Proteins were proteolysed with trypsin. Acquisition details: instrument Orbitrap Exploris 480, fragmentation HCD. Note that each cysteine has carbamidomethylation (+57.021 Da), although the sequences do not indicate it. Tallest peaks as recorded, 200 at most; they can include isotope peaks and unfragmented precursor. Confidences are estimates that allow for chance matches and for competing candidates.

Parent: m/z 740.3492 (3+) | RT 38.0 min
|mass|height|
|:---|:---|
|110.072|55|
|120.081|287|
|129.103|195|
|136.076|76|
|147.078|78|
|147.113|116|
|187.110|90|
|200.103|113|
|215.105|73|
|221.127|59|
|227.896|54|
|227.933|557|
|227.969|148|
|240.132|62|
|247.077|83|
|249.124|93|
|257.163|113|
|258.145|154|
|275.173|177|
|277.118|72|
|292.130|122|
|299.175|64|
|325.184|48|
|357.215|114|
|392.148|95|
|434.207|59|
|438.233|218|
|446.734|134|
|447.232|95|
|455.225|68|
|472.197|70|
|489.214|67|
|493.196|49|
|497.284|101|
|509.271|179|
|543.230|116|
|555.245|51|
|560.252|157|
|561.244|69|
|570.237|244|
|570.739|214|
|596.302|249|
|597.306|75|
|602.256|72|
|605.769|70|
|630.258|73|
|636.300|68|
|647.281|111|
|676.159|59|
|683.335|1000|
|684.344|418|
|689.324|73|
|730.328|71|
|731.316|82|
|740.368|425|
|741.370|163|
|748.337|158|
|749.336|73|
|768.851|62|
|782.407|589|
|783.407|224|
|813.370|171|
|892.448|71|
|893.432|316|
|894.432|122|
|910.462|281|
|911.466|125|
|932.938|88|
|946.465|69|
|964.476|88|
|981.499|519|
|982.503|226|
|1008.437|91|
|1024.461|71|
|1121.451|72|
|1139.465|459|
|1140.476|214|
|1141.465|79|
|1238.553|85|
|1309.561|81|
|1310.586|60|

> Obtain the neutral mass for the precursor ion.
(m/z − 1.00728) × 3 = 2218.026 Da.

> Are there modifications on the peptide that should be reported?
The answer is no.

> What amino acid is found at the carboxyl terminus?
Lysine, written K.

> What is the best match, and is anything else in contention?
MDKNASTFEDVAQVSSAYQK (prob. 99%)

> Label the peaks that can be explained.
120.081 is imm. F | 129.103 is y1-H2O | 136.076 is imm. Y | 147.113 is y1 | 187.110 is VS internal | 200.103 is AQ internal | 215.105 is DV internal | 221.127 is TF-CO internal | 247.077 is b2 | 249.124 is TF internal | 257.163 is y2-H2O | 258.145 is y2-NH3 | 275.173 is y2 | 277.118 is FE internal | 292.130 is YQ internal | 392.148 is FED internal | 438.233 is y3 | 446.734 is y8-H2O(2+) | 447.232 is y8-H2O(2+) 13C | 489.214 is b4 | 493.196 is TFED internal | 509.271 is y4 | 543.230 is b5-NH3 | 560.252 is b5 | 570.237 is b10(2+) | 570.739 is b10(2+) 13C | 596.302 is y5 | 597.306 is y5 13C | 630.258 is b6-NH3 | 647.281 is b6 | 683.335 is y6 | 684.344 is y6 13C | 730.328 is b7-H2O | 731.316 is b7-NH3 | 748.337 is b7 | 749.336 is b7 13C | 768.851 is b14(2+) | 782.407 is y7 | 783.407 is y7 13C | 892.448 is y8-H2O | 893.432 is y8-NH3 | 894.432 is y8-NH3 13C | 910.462 is y8 | 911.466 is y8 13C | 964.476 is y9-NH3 | 981.499 is y9 | 982.503 is y9 13C | 1024.461 is b9 | 1121.451 is b10-H2O | 1139.465 is b10 | 1140.476 is b10 13C | 1238.553 is b11 | 1309.561 is b12

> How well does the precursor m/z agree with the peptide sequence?
The m/z calculates to 740.3477, so the error is +2.1 ppm.